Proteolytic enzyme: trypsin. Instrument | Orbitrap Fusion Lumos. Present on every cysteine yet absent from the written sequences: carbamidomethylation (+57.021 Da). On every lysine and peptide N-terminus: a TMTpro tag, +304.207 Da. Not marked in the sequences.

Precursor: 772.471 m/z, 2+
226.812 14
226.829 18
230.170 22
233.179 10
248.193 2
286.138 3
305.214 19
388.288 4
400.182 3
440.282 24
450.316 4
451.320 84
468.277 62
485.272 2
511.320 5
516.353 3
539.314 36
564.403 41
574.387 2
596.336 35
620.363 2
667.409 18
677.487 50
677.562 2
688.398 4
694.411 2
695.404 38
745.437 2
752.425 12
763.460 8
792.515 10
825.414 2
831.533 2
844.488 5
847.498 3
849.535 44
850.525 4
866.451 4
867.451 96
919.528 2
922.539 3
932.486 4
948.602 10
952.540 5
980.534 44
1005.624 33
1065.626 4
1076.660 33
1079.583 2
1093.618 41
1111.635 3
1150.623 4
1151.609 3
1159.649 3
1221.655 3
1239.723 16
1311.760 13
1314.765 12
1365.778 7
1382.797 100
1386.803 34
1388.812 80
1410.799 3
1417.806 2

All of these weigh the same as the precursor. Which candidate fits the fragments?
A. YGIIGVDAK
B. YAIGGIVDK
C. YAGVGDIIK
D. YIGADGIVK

Option C. Matched b and y ions per candidate: 4 for A, 6 for B, 16 for C and 4 for D.

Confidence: near certain
Ions assigned: 286.138 GDI internal, 305.214 tag ion, 440.282 a1+, 451.320 y1+, 468.277 b1+, 511.320 a2+, 539.314 b2+, 564.403 y2+, 596.336 b3+, 667.409 a4+, 677.487 y3+, 695.404 b4+, 752.425 b5+, 763.460 parent-H2O++, 792.515 y4+, 849.535 y5+, 867.451 b6+, 948.602 y6+, 952.540 a7+, 980.534 b7+, 1005.624 y7+, 1065.626 a8+, 1076.660 y8+, 1093.618 b8+